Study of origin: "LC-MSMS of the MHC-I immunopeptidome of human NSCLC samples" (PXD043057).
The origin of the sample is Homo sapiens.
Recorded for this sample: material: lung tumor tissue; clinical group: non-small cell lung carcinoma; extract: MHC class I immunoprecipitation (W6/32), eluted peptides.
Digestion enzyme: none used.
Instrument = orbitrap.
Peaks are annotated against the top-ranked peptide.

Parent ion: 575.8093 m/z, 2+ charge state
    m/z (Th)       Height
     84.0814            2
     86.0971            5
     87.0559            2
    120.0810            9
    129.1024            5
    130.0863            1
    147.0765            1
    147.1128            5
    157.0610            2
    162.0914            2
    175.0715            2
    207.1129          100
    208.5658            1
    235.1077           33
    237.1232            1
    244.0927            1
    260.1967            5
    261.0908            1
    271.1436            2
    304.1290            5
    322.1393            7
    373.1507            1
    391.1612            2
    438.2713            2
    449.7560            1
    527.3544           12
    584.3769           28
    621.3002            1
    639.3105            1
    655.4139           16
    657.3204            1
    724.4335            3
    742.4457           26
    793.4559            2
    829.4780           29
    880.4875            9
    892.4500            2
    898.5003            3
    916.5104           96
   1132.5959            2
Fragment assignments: 84.0814 is imm(K-NH3), 86.0971 is imm(L/I), 120.0810 is imm(F), 129.1024 is y1-H2O, 130.0863 is y1-NH3, 147.0765 is internal SS-CO, 147.1128 is y1, 157.0610 is internal SS-H2O, 175.0715 is internal SS, 207.1129 is a2, 235.1077 is b2, 260.1967 is y2, 304.1290 is b3-H2O, 322.1393 is b3, 391.1612 is b4-H2O, 449.7560 is y10-H2O++, 527.3544 is y5, 584.3769 is y6, 655.4139 is y7, 724.4335 is y8-H2O, 742.4457 is y8, 829.4780 is y9, 898.5003 is y10-H2O, 916.5104 is y10
Proposed sequence: SFSSSAGPGLLK 0.99
Chemical formula: C51H83N13O17
Calculated mass: 1149.6030 Da
Share of listed intensity explained: 92%
Bonds covered: 8 of 11
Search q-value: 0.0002
Species: Homo sapiens
Neutral mass: 1149.604 Da
Order not fixed by the main ion series: S1-F2, P8-L10